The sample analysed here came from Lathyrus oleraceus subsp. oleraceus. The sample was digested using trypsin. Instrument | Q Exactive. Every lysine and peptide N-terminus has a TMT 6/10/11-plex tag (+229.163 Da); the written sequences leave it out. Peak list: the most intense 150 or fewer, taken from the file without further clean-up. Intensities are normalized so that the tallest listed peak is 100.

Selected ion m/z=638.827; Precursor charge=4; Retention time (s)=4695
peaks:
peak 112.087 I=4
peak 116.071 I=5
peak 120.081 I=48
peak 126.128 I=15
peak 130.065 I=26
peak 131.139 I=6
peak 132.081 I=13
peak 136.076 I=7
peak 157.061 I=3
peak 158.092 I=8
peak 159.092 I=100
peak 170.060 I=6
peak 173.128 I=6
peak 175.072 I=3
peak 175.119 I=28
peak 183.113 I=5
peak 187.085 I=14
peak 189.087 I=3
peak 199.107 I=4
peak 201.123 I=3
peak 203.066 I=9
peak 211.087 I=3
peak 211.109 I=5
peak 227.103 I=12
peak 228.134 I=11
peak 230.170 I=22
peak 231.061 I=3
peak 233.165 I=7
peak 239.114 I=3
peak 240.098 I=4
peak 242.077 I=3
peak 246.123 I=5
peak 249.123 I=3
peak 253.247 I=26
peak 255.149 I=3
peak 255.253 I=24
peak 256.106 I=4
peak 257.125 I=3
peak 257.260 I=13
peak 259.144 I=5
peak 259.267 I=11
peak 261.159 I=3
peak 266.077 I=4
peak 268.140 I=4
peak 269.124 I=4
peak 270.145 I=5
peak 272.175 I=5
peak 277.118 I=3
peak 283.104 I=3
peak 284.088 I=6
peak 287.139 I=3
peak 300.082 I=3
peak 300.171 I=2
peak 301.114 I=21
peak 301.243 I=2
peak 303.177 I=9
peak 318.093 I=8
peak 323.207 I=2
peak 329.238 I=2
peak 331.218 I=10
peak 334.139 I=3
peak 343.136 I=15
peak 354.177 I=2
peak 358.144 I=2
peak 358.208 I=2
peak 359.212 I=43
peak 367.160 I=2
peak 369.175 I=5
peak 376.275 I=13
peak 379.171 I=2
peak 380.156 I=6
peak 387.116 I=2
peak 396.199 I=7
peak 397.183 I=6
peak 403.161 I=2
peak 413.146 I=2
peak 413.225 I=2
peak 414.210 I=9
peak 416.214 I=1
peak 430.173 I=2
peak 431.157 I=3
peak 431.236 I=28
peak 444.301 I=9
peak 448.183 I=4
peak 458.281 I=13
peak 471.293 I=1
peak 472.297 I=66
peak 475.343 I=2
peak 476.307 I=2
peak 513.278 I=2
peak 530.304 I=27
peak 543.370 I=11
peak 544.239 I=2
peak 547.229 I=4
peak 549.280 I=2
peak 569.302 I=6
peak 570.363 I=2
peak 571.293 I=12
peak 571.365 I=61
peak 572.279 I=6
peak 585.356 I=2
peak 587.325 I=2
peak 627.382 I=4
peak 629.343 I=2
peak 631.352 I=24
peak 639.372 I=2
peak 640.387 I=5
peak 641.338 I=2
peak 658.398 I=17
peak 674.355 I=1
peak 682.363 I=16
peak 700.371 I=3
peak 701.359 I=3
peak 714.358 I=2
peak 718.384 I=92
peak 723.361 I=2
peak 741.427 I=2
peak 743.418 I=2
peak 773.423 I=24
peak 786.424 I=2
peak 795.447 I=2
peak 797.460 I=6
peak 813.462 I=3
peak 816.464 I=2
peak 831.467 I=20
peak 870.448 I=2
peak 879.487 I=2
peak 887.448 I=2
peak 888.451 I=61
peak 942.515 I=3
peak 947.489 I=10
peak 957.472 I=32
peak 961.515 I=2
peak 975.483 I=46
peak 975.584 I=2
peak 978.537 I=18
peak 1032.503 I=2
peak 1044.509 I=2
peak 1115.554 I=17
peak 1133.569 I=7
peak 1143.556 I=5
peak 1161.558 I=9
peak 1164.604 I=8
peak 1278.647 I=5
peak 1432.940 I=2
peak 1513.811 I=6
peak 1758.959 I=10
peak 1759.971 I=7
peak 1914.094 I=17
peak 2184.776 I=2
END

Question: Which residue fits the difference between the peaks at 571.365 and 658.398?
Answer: Between the peaks lies a gap of 87.033, matching serine (S), for which the residue mass is 87.032.

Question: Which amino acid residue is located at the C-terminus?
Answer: R, arginine.

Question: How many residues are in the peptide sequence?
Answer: A total of 20 residues.

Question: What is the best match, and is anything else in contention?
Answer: ELVSDDSWLNGEFISTVQQR
How sure: confident, 99%
Runners-up: none

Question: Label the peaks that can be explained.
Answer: 112.087 = immonium R-NH3, 120.081 = immonium F, 126.128 = tag reporter, 131.139 = tag reporter, 158.092 = y1-NH3, 159.092 = immonium W, 173.128 = IS-CO internal, 175.072 = SD-CO internal, 175.119 = y1, 183.113 = IS-H2O internal, 189.087 = ST internal, 201.123 = IS internal, 203.066 = SD internal, 228.134 = LN internal, 230.170 = cleaved tag, 231.061 = DD internal, 233.165 = FI-CO internal, 249.123 = EF-CO internal, 257.125 = QQ internal, 261.159 = FI internal, 272.175 = WL-CO internal, 277.118 = EF internal, 283.104 = NGE-H2O internal, 300.082 = SDD-H2O internal, 300.171 = WL internal, 301.114 = NGE internal, 303.177 = y2, 318.093 = SDD internal, 331.218 = a1, 334.139 = GEF internal, 359.212 = b1, 413.225 = y3-H2O, 414.210 = y3-NH3, 416.214 = STVQ internal, 431.236 = y3, 444.301 = a2, 448.183 = NGEF internal, 472.297 = b2, 513.278 = y4-NH3, 530.304 = y4, 543.370 = a3, 571.365 = b3, 631.352 = y5, 658.398 = b4, 700.371 = y6-H2O, 701.359 = y6-NH3, 718.384 = y6, 773.423 = b5, 813.462 = y7-H2O, 831.467 = y7, 870.448 = b6-H2O, 888.451 = b6, 947.489 = a7, 957.472 = b7-H2O, 961.515 = y8-NH3, 975.483 = b7, 978.537 = y8, 1133.569 = a8, 1143.556 = b8-H2O, 1161.558 = b8, 1164.604 = y10, 1278.647 = y11